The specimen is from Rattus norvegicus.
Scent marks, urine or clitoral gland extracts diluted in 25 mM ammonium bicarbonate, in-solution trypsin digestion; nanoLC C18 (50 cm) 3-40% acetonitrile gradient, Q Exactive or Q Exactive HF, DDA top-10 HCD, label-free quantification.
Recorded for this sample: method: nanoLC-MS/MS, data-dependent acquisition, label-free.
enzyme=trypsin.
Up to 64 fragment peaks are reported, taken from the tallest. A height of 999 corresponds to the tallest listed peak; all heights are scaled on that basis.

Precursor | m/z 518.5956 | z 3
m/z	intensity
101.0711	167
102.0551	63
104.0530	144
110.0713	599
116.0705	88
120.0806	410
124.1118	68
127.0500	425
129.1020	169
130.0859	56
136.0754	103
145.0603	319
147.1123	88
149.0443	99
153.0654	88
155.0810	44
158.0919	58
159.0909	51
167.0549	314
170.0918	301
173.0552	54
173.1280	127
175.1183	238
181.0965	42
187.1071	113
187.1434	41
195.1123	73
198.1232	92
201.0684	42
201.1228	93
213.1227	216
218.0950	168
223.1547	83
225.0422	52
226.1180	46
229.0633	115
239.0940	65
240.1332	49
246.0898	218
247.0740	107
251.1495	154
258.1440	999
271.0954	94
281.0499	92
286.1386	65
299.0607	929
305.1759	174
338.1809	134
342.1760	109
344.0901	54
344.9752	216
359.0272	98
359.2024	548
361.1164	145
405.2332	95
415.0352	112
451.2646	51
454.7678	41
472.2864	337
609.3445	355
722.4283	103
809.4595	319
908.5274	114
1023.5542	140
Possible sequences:
- (cam)-DLNMDVSLHLPSR | 75%
- D(cam)LNMDVSLHLPSR | 10%
Localization is not certain.
From protein: Complement C3 (C3, P01026)
Residues: 1291-1303
Species: Rattus norvegicus
Neutral mass: 1552.765 Da
Annotation for the first candidate: a2 258.1440 | H immonium 110.0713 | y3 359.2024 | y5 609.3445 | y4 472.2864 | a1 145.0603 | y7 809.4595 | y1 175.1183 | int NM 246.0898 | y5++ 305.1759 | int NM-CO 218.0950 | int LH 251.1495 | int NMD 361.1164 | M immonium 104.0530 | y9 1023.5542 | int SLH 338.1809 | int SL-CO 173.1280 | y8 908.5274 | int VS 187.1071 | y3-NH3 342.1760 | int MD 247.0740 | y6 722.4283 | y7++ 405.2332 | int SL 201.1228 | int LH-CO 223.1547 | b2 286.1386 | y1-NH3 158.0919 | b1 173.0552 | int SLHL 451.2646 | y8++ 454.7678